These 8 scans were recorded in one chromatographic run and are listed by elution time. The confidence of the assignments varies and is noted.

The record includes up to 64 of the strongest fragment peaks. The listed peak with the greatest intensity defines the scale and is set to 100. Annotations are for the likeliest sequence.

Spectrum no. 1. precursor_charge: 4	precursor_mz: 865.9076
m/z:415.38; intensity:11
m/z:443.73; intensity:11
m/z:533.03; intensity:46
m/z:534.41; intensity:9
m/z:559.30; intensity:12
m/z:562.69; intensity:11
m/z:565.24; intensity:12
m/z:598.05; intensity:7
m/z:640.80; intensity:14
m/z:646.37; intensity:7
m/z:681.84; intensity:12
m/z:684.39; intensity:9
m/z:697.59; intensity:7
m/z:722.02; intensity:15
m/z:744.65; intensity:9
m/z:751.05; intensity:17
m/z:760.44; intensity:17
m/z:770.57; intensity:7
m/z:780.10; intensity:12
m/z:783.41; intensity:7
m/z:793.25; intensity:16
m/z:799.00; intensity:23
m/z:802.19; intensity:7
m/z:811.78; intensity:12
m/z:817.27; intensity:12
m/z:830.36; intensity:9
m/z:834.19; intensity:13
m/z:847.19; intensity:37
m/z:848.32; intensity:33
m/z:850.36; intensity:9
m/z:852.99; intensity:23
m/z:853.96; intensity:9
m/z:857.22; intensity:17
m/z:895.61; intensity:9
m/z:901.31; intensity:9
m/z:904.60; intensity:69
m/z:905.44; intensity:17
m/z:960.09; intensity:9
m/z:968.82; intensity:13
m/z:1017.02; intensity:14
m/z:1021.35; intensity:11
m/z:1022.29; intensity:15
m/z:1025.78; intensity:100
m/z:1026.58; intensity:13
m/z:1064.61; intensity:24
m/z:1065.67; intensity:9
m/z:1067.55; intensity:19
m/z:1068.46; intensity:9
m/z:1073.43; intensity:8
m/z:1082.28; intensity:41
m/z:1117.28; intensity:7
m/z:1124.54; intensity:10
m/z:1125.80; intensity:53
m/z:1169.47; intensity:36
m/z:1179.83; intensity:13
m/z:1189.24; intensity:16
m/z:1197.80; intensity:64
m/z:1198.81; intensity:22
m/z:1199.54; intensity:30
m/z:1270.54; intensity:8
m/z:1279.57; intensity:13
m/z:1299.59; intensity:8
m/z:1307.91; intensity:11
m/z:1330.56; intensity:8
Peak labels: 1064.61 [y10+]; 533.03 [y10++]; 811.78 [y15++]; 847.19 [y16++ +A]; 904.60 [y17++ +D]; 1025.78 [y19++ +NQ]; 684.39 [y19+++]; 1082.28 [y20++ +I]; 1125.80 [y21++ +S]; 751.05 [y21+++]; 1169.47 [y22++ +S]; 780.10 [y22+++]; 1197.80 [y23++ +G]; 1307.91 [y25++ +GY]; 559.30 [b3+ +(tmt)-EEA]; 646.37 [b4+ +S]; 760.44 [b5+ +N]; 1067.55 [b8+ +SGY]; 1124.54 [b9+ +G]; 1065.67 [y10+ iso1]; 1068.46 [b8+ iso1]
Proposed peptides:
  (tmt)-EEASNSGYGSSINQDAGFHTN(deam)GTGHGNLRPR - probable
Elemental formula: C140[13C]4H219N46[15N]O53 | Intensity explained: 53% | Bonds covered: 13 of 30 | Precursor neutral mass: 3459.601 Da

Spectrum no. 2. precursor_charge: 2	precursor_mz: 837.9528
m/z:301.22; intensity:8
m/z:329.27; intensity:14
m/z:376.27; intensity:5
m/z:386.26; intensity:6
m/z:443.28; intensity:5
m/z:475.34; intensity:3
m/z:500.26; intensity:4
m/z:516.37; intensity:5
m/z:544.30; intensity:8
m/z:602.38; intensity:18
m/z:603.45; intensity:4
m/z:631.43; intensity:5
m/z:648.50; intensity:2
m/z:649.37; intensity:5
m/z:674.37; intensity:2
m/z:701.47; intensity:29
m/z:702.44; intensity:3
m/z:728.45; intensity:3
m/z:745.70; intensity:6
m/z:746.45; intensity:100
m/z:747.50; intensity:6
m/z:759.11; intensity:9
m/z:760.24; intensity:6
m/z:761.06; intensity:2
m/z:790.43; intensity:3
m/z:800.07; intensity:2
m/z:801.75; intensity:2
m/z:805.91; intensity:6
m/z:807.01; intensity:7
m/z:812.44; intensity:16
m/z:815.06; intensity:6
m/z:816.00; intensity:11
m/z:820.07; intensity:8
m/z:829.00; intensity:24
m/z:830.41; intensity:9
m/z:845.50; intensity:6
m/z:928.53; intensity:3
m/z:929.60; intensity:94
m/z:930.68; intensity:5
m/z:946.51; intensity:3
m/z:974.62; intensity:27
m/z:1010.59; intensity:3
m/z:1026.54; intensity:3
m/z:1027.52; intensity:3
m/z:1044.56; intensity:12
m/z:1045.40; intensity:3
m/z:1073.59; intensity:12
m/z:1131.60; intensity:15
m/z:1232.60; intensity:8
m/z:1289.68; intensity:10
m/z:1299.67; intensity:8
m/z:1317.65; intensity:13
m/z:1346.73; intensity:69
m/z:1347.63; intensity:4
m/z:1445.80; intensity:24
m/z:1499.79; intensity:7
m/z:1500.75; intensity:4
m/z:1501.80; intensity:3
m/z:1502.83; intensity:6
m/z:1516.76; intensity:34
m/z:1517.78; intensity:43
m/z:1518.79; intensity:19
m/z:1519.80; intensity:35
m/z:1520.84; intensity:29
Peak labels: 376.27 [y1+ +K(tmt)]; 602.38 [y3+ +N(-nh3)E]; 701.47 [y4+ +V]; 830.41 [y5+ +E]; 929.60 [y6+ +V]; 1044.56 [y7+ +D]; 1131.60 [y8+ +S]; 1232.60 [y9+ +T]; 1289.68 [y10+ +G]; 1346.73 [y11+ +G]; 329.27 [b1+ +(tmt)-V]; 386.26 [b2+ +G]; 443.28 [b3+ +G]; 544.30 [b4+ +T]; 631.43 [b5+ +S]; 746.45 [b6+ +D]; 845.50 [b7+ +V]; 974.62 [b8+ +E]; 1073.59 [b9+ +V]; 1299.67 [b11+ +N(-nh3)E]; 812.44 [y5-H2O+]; 1026.54 [y7-H2O+]; 1027.52 [y7-NH3+]; 728.45 [b6-H2O+]; 301.22 [a1+]; 516.37 [a4+]; 946.51 [a8+]; 829.00 [prec-H2O++]; 702.44 [y4+ iso1]; 747.50 [b6+ iso1]; 930.68 [y6+ iso1]; 1045.40 [y7+ iso1]; 1347.63 [y11+ iso1]
Proposed peptides:
  (tmt)-VGGTSDVEVN(-nh3)EK(tmt) - favoured
Precursor neutral mass: 1673.891 Da

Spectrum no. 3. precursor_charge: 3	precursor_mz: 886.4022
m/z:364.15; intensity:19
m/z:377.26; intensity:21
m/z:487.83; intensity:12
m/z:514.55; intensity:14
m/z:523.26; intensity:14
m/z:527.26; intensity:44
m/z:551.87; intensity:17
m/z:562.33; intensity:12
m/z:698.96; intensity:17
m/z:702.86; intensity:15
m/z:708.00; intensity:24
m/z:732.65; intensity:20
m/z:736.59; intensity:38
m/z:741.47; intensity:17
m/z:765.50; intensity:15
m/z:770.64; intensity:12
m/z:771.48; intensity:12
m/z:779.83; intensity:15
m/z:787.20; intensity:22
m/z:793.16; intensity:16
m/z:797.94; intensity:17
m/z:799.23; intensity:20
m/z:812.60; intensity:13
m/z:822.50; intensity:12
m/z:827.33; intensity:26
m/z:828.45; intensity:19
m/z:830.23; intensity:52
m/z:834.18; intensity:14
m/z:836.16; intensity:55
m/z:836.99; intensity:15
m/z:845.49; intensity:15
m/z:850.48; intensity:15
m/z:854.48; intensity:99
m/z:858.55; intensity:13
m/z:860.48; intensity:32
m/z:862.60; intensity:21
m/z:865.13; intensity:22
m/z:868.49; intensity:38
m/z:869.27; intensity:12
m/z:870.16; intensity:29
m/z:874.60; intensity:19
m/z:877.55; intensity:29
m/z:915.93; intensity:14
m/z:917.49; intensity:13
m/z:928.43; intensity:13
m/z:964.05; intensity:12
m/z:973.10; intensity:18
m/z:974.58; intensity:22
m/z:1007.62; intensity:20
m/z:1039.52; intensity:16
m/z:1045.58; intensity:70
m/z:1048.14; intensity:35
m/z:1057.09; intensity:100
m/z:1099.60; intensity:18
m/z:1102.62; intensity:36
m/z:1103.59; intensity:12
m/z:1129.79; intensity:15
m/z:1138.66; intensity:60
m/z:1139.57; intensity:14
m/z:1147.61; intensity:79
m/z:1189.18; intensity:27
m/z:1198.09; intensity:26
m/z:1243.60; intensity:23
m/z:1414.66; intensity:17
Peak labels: 364.15 [y3+ +TED]; 527.26 [y4+ +Y]; 827.33 [y8+]; 928.43 [y9+ +T]; 1099.60 [y12+ +GGG]; 1243.60 [y14+ +GS]; 377.26 [b1+ +(tmt)-F]; 860.48 [b6+]; 917.49 [b7+ +G]; 974.58 [b8+ +G]; 1045.58 [b9+ +A]; 1102.62 [b10+ +G]; 1414.66 [b13+ +PSQ]; 708.00 [b13++]; 736.59 [b14++ +G]; 779.83 [b15++ +S]; 915.93 [b19++]; 973.10 [b21++ +GG]; 1147.61 [b24++ +SVY]; 1198.09 [b25++ +T]; 698.96 [b13-H2O++]; 964.05 [b21-H2O++]; 1007.62 [b22-H2O++]; 1057.09 [b23-H2O++]; 1138.66 [b24-H2O++]; 1189.18 [b25-H2O++]; 1103.59 [b10+ iso1]
Proposed peptides:
  (tmt)-FPSGNQGGAGPSQGSGGGTGGSVYTED - secure
Elemental formula: C107[13C]4H166N31[15N]O44 | Intensity explained: 50% | Bonds covered: 15 of 26 | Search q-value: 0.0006 | Precursor neutral mass: 2656.185 Da | Cleavage: one end was not made by the enzyme

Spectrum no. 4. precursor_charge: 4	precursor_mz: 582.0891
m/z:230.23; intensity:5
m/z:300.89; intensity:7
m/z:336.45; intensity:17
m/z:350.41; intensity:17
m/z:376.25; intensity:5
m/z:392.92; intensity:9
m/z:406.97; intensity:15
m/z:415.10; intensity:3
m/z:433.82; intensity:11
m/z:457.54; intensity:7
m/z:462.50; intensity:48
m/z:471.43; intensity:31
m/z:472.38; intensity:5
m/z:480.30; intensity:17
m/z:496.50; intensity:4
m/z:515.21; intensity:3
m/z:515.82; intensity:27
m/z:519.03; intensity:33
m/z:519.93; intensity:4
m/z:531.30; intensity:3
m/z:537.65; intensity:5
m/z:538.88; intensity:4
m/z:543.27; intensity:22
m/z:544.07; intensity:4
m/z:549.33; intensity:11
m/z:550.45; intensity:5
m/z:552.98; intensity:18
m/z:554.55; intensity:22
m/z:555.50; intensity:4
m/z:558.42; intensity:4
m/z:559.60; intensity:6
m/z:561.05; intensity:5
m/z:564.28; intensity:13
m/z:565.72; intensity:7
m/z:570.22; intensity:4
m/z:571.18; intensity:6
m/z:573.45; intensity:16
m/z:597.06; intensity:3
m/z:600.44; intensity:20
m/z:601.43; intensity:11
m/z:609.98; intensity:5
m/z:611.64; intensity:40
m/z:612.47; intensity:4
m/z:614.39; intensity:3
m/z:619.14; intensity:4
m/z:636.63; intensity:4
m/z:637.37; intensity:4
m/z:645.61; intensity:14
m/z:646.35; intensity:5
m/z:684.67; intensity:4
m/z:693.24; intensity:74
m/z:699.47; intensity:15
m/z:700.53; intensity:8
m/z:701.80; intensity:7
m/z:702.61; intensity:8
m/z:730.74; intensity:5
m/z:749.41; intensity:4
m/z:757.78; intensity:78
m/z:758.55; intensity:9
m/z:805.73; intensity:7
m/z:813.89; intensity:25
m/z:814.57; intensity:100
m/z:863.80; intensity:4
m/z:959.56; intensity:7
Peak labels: 433.82 [y5++]; 519.03 [y7++ +IG]; 554.55 [y8++ +A]; 611.64 [y9++ +N]; 693.24 [y10++ +Y]; 757.78 [y11++ +E]; 813.89 [y12++ +L]; 543.27 [y12+++]; 471.43 [b2+ +LK(tmt)]; 600.44 [b3+ +E]; 699.47 [b4+ +V]; 350.41 [b4++]; 406.97 [b5++ +L]; 552.98 [b7++ +EY]; 609.98 [b8++ +N]; 645.61 [b9++ +A]; 462.50 [y10+++ or y6++]; 472.38 [b2+ iso1]; 700.53 [b4+ iso1]
Proposed peptides:
  LK(tmt)EVLEYNAIGGK(tmt)YNR - secure
Elemental formula: C100[13C]8H175N25[15N]2O29 | Intensity explained: 56% | Bonds covered: 9 of 15 | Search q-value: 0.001 | Precursor neutral mass: 2324.327 Da

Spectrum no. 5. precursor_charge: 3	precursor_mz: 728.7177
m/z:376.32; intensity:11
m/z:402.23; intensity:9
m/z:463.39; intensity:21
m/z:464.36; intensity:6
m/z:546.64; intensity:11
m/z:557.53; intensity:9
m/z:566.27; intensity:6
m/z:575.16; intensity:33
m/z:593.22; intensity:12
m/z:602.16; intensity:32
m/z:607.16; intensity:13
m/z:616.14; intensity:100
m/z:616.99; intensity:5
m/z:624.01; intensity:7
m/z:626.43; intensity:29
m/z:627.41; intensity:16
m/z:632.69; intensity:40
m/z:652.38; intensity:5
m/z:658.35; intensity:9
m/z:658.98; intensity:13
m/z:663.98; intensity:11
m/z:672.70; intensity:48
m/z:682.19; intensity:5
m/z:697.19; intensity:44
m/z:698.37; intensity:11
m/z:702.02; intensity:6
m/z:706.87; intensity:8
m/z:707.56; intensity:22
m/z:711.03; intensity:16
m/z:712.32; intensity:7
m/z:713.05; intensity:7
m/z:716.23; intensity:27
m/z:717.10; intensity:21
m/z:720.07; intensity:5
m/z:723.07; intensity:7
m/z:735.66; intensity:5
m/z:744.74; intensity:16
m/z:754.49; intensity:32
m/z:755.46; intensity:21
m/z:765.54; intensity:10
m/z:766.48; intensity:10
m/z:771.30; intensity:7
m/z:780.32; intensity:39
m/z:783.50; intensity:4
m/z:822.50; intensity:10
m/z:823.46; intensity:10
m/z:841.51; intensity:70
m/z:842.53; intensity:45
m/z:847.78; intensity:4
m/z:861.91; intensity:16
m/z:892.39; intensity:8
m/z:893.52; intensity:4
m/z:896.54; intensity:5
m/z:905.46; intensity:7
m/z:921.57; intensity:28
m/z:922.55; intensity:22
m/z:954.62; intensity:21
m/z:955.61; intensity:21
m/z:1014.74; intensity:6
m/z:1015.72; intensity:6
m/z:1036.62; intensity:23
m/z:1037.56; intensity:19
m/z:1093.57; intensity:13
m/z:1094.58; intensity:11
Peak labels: 376.32 [y1+ +K(tmt)]; 463.39 [y2+ +S]; 626.43 [y3+ +Y]; 754.49 [y5+ +GA]; 841.51 [y6+ +S]; 954.62 [y7+ +L]; 546.64 [y8++ +H]; 575.16 [y9++ +G]; 632.69 [y10++ +N(deam)]; 682.19 [y11++ +V]; 402.23 [b2+ +(tmt)-GD]; 652.38 [b4+ +YS]; 765.54 [b5+ +I]; 822.50 [b6+ +G]; 921.57 [b7+ +V]; 1036.62 [b8+ +N(deam)]; 1093.57 [b9+ +G]; 616.14 [b10++ +H]; 672.70 [b11++ +L]; 716.23 [b12++ +S]; 744.74 [b13++ +G]; 780.32 [b14++ +A]; 706.87 [b12-H2O++]; 464.36 [y2+ iso1]; 627.41 [y3+ iso1]; 842.53 [y6+ iso1]; 1037.56 [b8+ iso1]; 1094.58 [b9+ iso1]
Proposed peptides:
  (tmt)-GDYSIGVN(deam)GHLSGAYSK(tmt) - secure
Elemental formula: C91[13C]8H152N22[15N]2O31 | Intensity explained: 63% | Bonds covered: 14 of 16 | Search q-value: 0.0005 | Precursor neutral mass: 2183.131 Da

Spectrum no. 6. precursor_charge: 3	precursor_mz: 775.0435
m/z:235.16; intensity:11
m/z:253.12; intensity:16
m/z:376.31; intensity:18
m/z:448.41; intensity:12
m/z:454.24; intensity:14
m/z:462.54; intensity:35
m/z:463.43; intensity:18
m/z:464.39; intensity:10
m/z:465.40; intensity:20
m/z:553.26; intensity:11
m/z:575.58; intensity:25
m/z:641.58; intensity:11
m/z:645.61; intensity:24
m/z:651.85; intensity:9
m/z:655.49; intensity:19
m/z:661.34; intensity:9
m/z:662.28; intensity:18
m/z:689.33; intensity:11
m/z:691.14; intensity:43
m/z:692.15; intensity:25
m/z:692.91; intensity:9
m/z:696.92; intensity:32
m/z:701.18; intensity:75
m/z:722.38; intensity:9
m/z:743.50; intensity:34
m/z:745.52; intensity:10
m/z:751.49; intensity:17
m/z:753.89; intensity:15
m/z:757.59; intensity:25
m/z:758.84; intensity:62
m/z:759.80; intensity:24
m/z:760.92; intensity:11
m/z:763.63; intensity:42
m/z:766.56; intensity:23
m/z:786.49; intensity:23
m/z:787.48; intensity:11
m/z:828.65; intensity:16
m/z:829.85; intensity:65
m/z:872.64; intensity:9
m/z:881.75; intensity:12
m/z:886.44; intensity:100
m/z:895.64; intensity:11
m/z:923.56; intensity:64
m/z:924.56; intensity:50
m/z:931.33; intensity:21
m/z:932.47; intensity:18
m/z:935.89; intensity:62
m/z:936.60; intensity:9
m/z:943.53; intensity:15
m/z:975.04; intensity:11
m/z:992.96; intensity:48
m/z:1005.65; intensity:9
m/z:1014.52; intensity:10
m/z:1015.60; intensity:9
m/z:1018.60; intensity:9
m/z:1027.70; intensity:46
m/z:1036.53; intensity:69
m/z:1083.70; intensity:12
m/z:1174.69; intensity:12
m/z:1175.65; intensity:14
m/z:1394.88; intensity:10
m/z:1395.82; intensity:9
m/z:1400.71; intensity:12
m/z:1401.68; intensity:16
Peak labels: 253.12 [y2+ +PH]; 454.24 [y4+ +NS]; 553.26 [y5+ +V]; 943.53 [y8+ +YNL]; 1014.52 [y9+ +A]; 1174.69 [y10+ +C(cam)]; 1400.71 [y12+ +PE]; 701.18 [y12++]; 786.49 [b4+]; 923.56 [b5+ +H]; 462.54 [b5++]; 575.58 [b7++ +PE]; 655.49 [b8++ +C(cam)]; 691.14 [b9++ +A]; 829.85 [b11++ +YN]; 935.89 [b13++ +LV]; 992.96 [b14++ +N]; 235.16 [y2-H2O+]; 763.63 [b10-H2O++]; 787.48 [b4+ iso1]
Proposed peptides:
  (tmt)-WIQEHPEC(cam)AYNLVNSPH - secure
Elemental formula: C101[13C]4H152N27[15N]O30S | Intensity explained: 40% | Bonds covered: 10 of 16 | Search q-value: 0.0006 | Precursor neutral mass: 2322.109 Da | Cleavage: one end was not made by the enzyme

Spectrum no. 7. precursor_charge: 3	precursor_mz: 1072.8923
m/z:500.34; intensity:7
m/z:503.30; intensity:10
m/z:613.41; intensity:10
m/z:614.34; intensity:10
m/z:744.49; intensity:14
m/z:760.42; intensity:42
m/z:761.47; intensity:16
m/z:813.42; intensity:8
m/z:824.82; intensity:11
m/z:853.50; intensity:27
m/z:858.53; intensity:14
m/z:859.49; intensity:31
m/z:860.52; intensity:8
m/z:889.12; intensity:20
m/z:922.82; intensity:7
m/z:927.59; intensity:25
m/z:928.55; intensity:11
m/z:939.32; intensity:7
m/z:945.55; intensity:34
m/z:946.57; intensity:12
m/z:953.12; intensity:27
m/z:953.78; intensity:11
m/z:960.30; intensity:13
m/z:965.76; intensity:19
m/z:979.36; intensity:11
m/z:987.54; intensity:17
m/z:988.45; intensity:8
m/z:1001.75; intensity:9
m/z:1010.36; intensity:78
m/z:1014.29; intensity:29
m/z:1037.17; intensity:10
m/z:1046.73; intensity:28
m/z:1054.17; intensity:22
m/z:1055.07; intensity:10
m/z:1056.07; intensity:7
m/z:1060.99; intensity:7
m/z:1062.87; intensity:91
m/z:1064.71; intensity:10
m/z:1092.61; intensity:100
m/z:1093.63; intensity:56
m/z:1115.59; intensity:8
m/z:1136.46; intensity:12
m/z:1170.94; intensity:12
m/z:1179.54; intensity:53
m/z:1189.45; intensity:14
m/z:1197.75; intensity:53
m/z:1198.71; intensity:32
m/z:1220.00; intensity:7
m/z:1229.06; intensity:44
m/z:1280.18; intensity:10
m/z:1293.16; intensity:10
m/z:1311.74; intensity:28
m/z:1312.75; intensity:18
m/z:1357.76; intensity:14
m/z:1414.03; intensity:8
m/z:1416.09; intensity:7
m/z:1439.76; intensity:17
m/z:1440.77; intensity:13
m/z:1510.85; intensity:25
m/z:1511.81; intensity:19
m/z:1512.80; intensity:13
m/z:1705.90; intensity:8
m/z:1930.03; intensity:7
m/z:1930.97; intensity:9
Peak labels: 503.30 [y4+]; 760.42 [y7+ +GAE]; 859.49 [y8+ +V]; 987.54 [y9+ +Q]; 1197.75 [y11+ +PL]; 1312.75 [y12+ +N(deam)]; 1440.77 [y13+ +Q]; 824.82 [y15++ +HA]; 1062.87 [y20++]; 1136.46 [y21++ +F]; 1416.09 [y27++]; 500.34 [b4+]; 613.41 [b5+ +L]; 744.49 [b6+ +M]; 858.53 [b7+ +N]; 945.55 [b8+ +S]; 1092.61 [b9+ +F]; 889.12 [b16++]; 953.12 [b17++ +Q]; 1010.36 [b18++ +N(deam)]; 1115.59 [b20++ +PL]; 1179.54 [b21++ +Q]; 1229.06 [b22++ +V]; 1293.16 [b24++ +GA]; 1357.76 [b25++ +E]; 614.34 [y5-H2O+]; 1054.17 [y20-H2O++]; 927.59 [b8-H2O+]; 1001.75 [b18-H2O++]; 853.50 [y16++ or b15++]; 1511.81 [y14+ or b13+]; 1705.90 [y16+ or b15+]; 761.47 [y7+ iso1]; 860.52 [y8+ iso1]; 946.57 [b8+ iso1]; 988.45 [y9+ iso1]; 1093.63 [b9+ iso1]; 1198.71 [y11+ iso1]
Proposed peptides:
  (tmt)-GVGGLMNSFPPPQGHAQN(deam)PLQVGAELQSR - favoured
  (tmt)-GVGGLMNSFPPPQGHAQ(deam)NPLQVGAELQSR - outside chance
Precursor neutral mass: 3215.655 Da

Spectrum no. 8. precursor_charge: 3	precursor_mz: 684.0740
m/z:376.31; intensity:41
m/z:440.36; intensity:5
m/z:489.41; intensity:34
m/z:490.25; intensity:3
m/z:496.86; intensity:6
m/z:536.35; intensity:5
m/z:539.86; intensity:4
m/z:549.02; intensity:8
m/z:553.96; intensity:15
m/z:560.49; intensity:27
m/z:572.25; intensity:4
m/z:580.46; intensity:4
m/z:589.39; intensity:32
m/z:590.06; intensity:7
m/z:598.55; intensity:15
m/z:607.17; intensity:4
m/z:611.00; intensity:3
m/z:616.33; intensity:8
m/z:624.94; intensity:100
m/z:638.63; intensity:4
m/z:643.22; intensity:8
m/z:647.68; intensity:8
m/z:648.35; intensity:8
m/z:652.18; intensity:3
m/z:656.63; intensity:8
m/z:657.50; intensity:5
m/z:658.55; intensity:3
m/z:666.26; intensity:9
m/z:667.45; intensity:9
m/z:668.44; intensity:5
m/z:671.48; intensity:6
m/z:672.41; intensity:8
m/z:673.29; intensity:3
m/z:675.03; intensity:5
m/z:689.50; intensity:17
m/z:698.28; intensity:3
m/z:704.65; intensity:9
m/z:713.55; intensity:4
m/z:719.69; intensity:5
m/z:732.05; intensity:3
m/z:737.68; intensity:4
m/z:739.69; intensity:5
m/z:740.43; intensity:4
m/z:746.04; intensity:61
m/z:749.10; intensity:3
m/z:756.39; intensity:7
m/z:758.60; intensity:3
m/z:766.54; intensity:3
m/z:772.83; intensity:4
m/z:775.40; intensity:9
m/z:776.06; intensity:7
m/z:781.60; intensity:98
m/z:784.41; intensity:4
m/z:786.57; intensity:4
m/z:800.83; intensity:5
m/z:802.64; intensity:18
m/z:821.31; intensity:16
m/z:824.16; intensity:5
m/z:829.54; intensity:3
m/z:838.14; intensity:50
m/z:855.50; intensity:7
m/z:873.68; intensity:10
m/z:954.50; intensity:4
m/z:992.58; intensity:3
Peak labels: 376.31 [y1+ +K(tmt)]; 489.41 [y2+ +L]; 560.49 [y3+ +A]; 689.50 [y4+ +E]; 802.64 [y5+ +I]; 873.68 [y6+ +A]; 643.22 [y10++]; 766.54 [b5+]; 992.58 [b7+ +LL]; 496.86 [b7++]; 553.96 [b8++ +N]; 589.39 [b9++ +A]; 624.94 [b10++ +A]; 746.04 [b12++ +IE]; 781.60 [b13++ +A]; 838.14 [b14++ +L]; 671.48 [y4-H2O+]; 490.25 [y2+ iso1]
Proposed peptides:
  (tmt)-VNHGELLNAAIEALK(tmt) - secure
Elemental formula: C86[13C]8H158N22[15N]2O26 | Intensity explained: 67% | Bonds covered: 9 of 14 | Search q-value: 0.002 | Precursor neutral mass: 2049.200 Da | Cleavage: one end was not made by the enzyme

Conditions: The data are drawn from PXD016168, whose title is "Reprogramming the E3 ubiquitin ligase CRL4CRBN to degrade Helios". The sample was obtained from Homo sapiens. Sample details: run type: fraction series; strain: Jurkat; material: cells; health: T-cell acute lymphoblastic leukemia cell line; time: 4 hours; tmt channels: vehicle (DMSO) x3, ALV1 1 µM, ALV2 1 µM; fraction: 8. Protein digestion was performed with trypsin. Data were collected with CID fragmentation on Orbitrap Fusion Lumos. The fragment scans are low resolution (about ±0.5 m/z).